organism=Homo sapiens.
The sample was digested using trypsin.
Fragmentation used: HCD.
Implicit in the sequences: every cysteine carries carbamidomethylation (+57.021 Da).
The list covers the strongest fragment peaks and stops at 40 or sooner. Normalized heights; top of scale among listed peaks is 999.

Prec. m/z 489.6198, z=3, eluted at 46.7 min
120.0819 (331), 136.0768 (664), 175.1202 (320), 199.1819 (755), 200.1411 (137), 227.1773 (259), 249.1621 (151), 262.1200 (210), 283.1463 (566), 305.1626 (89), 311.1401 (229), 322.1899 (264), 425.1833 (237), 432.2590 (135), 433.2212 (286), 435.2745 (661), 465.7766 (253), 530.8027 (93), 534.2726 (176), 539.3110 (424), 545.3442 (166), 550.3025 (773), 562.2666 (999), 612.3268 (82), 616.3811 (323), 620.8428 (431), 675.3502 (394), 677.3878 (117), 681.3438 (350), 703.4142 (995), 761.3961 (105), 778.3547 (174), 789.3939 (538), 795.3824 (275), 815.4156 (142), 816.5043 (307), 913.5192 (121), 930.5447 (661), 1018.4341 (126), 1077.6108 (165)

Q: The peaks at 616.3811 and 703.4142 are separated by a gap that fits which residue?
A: That is a gap of 87.0331, so it matches serine (S) (residue mass 87.0320).

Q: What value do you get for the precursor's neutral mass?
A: 1465.838 Da, the result of (m/z minus 1.00728) times 3.

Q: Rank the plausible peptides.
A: LLYFNLSAIKER - 0.99

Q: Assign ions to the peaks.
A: 175.1202 y1; 432.2590 y3; 545.3442 y4; 616.3811 y5; 703.4142 y6; 816.5043 y7; 930.5447 y8; 465.7766 y8++; 1077.6108 y9; 539.3110 y9++; 620.8428 y10++; 677.3878 y11++; 227.1773 b2; 913.5192 y8-NH3; 530.8027 y9-NH3++; 612.3268 y10-NH3++; 199.1819 a2; 262.1200 int. FN; 283.1463 int. YF-CO; 311.1401 int. YF; 425.1833 int. YFN; 120.0819 imm. F; 136.0768 imm. Y

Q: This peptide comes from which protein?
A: Growth/differentiation factor 3 (GDF3, Q9NR23), residues 108 to 119.